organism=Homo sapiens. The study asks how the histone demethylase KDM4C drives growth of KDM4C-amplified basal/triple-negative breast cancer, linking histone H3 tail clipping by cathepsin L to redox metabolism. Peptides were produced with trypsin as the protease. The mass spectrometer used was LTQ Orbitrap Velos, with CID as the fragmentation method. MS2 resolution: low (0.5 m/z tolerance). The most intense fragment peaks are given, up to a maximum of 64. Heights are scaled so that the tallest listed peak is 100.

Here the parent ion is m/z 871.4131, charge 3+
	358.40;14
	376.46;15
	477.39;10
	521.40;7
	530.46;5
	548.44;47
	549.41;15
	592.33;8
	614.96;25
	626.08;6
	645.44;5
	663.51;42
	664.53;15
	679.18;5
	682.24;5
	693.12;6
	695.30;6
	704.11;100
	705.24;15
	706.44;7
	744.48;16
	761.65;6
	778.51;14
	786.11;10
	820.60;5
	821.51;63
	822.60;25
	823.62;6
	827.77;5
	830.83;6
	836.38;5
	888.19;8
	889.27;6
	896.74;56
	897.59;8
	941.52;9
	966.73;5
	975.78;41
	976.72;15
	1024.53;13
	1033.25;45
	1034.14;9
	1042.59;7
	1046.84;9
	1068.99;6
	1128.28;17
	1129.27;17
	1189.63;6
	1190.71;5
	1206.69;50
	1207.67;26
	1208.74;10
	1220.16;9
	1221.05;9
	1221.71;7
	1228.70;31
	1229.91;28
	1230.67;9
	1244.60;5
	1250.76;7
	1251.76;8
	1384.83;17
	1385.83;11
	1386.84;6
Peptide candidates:
  (tmt)-QYANDNGVDGVWTYDDATK(tmt) + a sodium ion in place of a proton (+21.982 Da) (site open) (prob. 0.90)
Source protein: Immunoglobulin G-binding protein G (spg, P06654)
Residues: 328-346
Species: Streptococcus sp.
Observed mass: 2611.217 Da
Annotation: b1+ at 358.40 | y1+ at 376.46 | y2+ at 477.39 | b2+ at 521.40 | y3-H2O+ at 530.46 | y3+ at 548.44 | y3+ isotope at 549.41 | b3+ at 592.33 | b9++ or y8++ at 614.96 | y4-H2O+ at 645.44 | y4+ at 663.51 | y5+ at 778.51 | b12++ at 786.11 | b5+ at 821.51 | b5+ isotope at 822.60 | y14++ at 896.74 | y6+ at 941.52 | b15-H2O++ at 966.73 | b15++ at 975.78 | b16++ at 1033.25 | y7+ at 1042.59 | y17++ at 1046.84 | y18++ at 1128.28 | y8+ or b9+ at 1228.70 | y10+ or b11+ at 1384.83